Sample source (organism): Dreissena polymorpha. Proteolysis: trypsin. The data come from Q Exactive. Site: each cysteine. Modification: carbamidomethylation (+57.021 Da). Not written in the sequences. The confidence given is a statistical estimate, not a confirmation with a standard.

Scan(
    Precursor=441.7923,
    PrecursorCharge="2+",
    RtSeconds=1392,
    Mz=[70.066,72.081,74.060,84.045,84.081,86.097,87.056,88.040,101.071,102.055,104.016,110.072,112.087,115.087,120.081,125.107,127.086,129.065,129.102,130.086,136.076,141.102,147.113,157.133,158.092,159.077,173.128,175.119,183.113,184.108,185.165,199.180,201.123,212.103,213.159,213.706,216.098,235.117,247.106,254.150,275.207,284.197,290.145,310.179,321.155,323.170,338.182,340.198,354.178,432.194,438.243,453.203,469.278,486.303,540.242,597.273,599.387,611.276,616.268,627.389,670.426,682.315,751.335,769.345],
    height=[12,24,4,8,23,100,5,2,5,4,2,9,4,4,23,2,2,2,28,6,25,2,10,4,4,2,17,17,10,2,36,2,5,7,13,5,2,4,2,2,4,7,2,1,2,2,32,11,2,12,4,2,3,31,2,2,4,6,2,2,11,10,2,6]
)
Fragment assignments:
mz,ion
147.113,y1
275.207,y2
486.303,y4
599.387,y5
670.426,y6
213.159,b2
284.197,b3
129.102,y1-H2O
130.086,y1-NH3
469.278,y4-NH3
185.165,a2
184.108,int(PN-CO)
212.103,int(PN)
340.198,int(PNK)
70.066,imm P
72.081,imm V
84.081,imm K-NH3
86.097,imm L/I
87.056,imm N
Candidate sequences: {"VIAIPNKK": 0.99}
Monoisotopic mass: 881.5698 Da
Intensity explained: 56%
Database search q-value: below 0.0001
Neutral mass: 881.570 Da
Residues the ladder does not order: V1-I2, P5-N6